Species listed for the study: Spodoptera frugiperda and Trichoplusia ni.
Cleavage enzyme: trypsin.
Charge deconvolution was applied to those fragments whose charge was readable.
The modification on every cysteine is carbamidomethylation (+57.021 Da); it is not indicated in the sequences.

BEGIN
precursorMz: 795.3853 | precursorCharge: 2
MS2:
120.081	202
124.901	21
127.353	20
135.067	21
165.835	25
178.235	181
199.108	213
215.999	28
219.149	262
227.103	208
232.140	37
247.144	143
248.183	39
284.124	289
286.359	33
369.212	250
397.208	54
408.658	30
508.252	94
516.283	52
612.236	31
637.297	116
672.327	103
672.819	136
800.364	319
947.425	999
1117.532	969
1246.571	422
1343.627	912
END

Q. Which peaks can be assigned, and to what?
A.
- 232.140: y2 +GR
- 508.252: y4 +FE
- 637.297: y5 +E
- 800.364: y6 +Y
- 947.425: y7 +F
- 1117.532: y9 +GI
- 1246.571: y10 +E
- 1343.627: y11 +P
- 672.327: y11(2+)
- 247.144: b2 +VF
- 219.149: a2
- 199.108: internal-PE-CO
- 227.103: internal-PE
- 284.124: internal-PEG
- 397.208: internal-PEGI
- 120.081: imm F

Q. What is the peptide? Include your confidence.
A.
- VFPEGIFYEFEGR - 0.99

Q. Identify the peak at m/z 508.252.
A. The peak at m/z 508.252 is the ion y4, which here means the last 4 residues (FEGR), charge 1+.

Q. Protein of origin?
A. LIM domain-containing protein (LOC113496330, A0A7E5VSH9, Trichoplusia ni), residues 48 to 60.

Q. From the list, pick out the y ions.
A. y2, y4, y5, y6, y7, y9, y10 and y11.